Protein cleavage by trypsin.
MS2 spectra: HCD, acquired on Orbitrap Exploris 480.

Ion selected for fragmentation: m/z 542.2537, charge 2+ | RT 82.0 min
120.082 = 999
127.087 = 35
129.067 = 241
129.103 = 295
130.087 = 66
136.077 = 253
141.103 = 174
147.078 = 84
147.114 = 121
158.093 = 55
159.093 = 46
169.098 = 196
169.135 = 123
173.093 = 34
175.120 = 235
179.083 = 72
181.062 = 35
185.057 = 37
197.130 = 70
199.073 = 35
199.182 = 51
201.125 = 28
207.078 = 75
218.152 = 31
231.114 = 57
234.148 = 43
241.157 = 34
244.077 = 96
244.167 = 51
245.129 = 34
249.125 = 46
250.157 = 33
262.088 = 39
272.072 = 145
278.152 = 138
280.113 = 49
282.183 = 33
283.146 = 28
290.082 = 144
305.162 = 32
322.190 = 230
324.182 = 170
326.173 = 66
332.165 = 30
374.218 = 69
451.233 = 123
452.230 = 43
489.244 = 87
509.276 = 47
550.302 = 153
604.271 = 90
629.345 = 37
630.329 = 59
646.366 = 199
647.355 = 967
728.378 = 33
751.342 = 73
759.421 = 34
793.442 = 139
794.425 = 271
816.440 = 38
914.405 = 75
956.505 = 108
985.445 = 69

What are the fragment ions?
F immonium = 120.082, y1-NH3 = 158.093, int. PV-CO = 169.135, y1 = 175.120, int. PV = 197.130, int. FP = 245.129, a2 = 262.088, b2-H2O = 272.072, b2 = 290.082, y2-NH3 = 305.162, y2 = 322.190, y5^2+ = 324.182, int. PVE = 326.173, y3 = 451.233, y4 = 550.302, y5-H2O = 629.345, y5-NH3 = 630.329, y5 = 647.355, y6 = 794.425

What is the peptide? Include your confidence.
EC(cam)FPVEFR
Probability: 99%